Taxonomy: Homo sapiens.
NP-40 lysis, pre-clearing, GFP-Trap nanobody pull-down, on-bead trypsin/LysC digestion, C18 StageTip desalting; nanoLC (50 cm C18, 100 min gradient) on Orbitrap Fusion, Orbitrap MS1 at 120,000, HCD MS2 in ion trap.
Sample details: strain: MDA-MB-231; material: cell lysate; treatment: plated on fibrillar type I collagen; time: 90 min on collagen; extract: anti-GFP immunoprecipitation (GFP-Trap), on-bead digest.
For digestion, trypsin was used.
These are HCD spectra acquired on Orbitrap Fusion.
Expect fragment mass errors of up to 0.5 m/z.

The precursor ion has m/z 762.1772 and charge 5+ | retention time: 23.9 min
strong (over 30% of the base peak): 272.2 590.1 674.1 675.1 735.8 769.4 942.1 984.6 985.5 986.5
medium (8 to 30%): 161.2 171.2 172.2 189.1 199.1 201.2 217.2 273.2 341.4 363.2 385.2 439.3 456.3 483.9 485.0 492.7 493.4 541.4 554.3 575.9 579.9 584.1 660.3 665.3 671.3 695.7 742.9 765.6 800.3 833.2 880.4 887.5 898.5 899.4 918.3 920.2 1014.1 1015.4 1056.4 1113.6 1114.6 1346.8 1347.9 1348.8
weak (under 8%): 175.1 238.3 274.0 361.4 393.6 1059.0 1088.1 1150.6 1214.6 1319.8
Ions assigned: {"175.1": "y1 +R", "272.2": "y2 +P", "439.3": "y3 +S(ph)", "554.3": "y4 +D", "769.4": "y6 +SQ", "898.5": "y7 +E", "985.5": "y8 +S", "1056.4": "y9 +A", "1113.6": "y10 +G", "1214.6": "y11 +T", "189.1": "b2 +TS", "660.3": "b6", "984.6": "b9 +PKV", "541.4": "b10++ +P", "590.1": "b11++ +P", "1346.8": "b13 +PA", "674.1": "b13++", "833.2": "b24+++", "1347.9": "b26++ +PT", "456.3": "y4-H3PO4", "665.3": "y5-NH3", "671.3": "y6-H3PO4", "880.4": "y7-H2O", "887.5": "y8-H3PO4", "1015.4": "y10-H3PO4", "161.2": "a2", "171.2": "b2-H2O or y3-H3PO4++", "385.2": "b4-H2O or y6++", "918.3": "b18-H2O++ or b27+++", "742.9": "parent-H3PO4^5", "986.5": "y8 isotope", "1114.6": "y10 isotope"}
Best hit: TSTLTRPKVPPPAPPSKPKEAEEGPTGASESQDS(ph)PR
How sure: high, 95%
Modified residues: phosphorylation on S34 | Calculated monoisotopic mass: 3805.8524 Da | Precursor mass error: -0.7 ppm | Bond coverage: 17 of 35 | Protein's organism: Homo sapiens | Neutral mass: 3805.850 Da | Residues the ladder does not order: T1-S2, T3-R6, P7-V9, P12-A13, P14-G24, S31-Q32